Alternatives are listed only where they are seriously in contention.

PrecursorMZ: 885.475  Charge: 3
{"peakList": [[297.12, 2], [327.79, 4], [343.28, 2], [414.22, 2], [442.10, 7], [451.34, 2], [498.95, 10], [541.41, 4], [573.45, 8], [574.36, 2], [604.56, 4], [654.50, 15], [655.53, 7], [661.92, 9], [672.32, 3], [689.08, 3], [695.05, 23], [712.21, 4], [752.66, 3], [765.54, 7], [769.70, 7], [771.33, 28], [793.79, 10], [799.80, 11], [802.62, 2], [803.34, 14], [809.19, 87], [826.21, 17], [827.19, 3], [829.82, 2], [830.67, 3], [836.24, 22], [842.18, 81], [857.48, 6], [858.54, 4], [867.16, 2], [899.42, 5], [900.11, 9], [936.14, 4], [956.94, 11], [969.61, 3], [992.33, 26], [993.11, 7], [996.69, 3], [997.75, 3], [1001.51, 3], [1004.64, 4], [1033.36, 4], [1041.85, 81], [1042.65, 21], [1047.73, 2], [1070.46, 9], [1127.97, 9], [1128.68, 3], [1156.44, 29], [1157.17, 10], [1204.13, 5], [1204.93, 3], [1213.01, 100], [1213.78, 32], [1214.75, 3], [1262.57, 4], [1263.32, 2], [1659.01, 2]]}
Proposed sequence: (+304.21)-HVIPMNPNTNDLFNAVGDGIVL (99%)
Modifications: a TMTpro tag on the N-terminus; Monoisotopic mass: 2653.3859 Da; Bonds covered: 14 of 21; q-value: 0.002; Source protein: Plastin-2 (LCP1, P13796); Position in protein: 142-163; Protein's organism: Homo sapiens; Precursor neutral mass: 2653.403 Da; Order taken from the database: H1-V2, P4-N6, P7-N8, T9-D11, V21-L22
Assigned peaks:
414.22: a1
498.95: b6++
541.41: b2
573.45: y6
574.36: y6 isotope
604.56: b8++
654.50: b3
655.53: b3 isotope
672.32: y7
769.70: b11++
826.21: b12++
857.48: y9
858.54: y9 isotope
899.42: b13++
956.94: b14++
992.33: b15++
996.69: b6
1004.64: y10
1041.85: b16++
1070.46: b17++
1127.97: b18++
1156.44: b19++
1213.01: b20++
1659.01: y16

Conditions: Sample species: Homo sapiens. Recorded for this sample: strain: Ramos; material: cells. Digestion protease: trypsin. Precursor fragmentation: CID. Expect fragment mass errors of up to 0.5 m/z.